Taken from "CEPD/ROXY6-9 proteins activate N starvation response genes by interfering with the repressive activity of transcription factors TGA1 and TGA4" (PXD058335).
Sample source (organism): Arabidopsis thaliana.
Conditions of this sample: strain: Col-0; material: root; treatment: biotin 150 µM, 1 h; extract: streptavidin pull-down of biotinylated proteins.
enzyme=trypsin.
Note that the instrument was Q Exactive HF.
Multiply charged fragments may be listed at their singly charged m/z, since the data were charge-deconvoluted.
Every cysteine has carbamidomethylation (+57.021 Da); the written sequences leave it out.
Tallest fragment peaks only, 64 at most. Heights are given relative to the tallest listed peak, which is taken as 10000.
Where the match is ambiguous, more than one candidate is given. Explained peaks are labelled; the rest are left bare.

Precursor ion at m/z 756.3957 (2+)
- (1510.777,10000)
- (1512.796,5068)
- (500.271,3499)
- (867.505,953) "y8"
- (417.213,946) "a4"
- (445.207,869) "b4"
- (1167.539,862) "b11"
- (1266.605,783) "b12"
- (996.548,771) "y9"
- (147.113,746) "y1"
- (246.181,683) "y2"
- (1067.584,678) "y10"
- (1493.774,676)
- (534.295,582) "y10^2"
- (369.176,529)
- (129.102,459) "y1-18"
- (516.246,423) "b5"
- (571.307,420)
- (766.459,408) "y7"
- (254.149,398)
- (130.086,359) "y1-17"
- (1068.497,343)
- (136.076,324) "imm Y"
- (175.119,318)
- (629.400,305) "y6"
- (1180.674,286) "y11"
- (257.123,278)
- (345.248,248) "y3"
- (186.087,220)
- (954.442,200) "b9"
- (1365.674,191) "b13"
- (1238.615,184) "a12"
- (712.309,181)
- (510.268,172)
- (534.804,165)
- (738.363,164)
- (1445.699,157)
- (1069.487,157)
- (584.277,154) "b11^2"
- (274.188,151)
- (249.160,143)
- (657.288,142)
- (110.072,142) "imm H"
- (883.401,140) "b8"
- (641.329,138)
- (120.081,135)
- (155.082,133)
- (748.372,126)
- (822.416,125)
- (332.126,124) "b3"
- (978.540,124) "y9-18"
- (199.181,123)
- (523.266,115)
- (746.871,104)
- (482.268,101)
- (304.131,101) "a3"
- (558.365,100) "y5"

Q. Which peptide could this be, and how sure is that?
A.
* [Gln->pyro-Glu]-QGYIAETHANVVVK	0.99